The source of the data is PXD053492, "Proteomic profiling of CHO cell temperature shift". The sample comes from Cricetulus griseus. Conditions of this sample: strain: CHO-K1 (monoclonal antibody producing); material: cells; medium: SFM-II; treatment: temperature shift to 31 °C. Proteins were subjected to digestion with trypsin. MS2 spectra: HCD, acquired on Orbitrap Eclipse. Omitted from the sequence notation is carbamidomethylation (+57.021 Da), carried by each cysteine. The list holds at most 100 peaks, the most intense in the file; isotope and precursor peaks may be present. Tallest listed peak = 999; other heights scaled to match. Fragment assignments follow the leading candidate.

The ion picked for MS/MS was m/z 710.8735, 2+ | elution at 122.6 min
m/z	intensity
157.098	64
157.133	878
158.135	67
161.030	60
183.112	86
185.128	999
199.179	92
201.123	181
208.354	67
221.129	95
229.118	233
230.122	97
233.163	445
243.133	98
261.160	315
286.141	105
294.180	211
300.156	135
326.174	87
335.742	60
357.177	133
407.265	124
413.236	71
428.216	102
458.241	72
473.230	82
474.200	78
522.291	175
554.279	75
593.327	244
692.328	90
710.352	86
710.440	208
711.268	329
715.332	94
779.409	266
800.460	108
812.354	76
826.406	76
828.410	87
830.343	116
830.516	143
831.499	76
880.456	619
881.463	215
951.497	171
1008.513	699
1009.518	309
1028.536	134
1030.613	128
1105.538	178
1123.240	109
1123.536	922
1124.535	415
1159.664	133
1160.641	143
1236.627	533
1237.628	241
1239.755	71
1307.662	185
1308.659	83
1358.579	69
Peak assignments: 294.18 (y2), 407.27 (y3), 522.29 (y4), 593.33 (y5), 779.41 (y6), 880.46 (y7), 951.50 (y8), 1008.51 (y9), 1123.54 (y10), 1236.63 (y11), 1307.66 (y12), 185.13 (b2), 413.24 (b4), 1105.54 (y10-H2O), 157.13 (a2), 201.12 (LD-CO internal), 229.12 (LD internal), 233.16 (IF-CO internal), 261.16 (IF internal), 286.14 (LDG internal), 300.16 (ALD internal), 357.18 (ALDG internal), 474.20 (TWAD internal), 158.14 (a2 isotope), 881.46 (y7 isotope), 1009.52 (y9 isotope), 1124.54 (y10 isotope), 1237.63 (y11 isotope), 1308.66 (y12 isotope)
Peptide candidates:
1. LALDGATWADIFK, 99%
Elemental formula: C67H101N15O19; Monoisotopic mass: 1419.7398 Da; Mass error: -5.2 ppm; Share of listed intensity explained: 73%; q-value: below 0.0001; Measured neutral mass: 1419.732 Da; Order taken from the database: F12-K13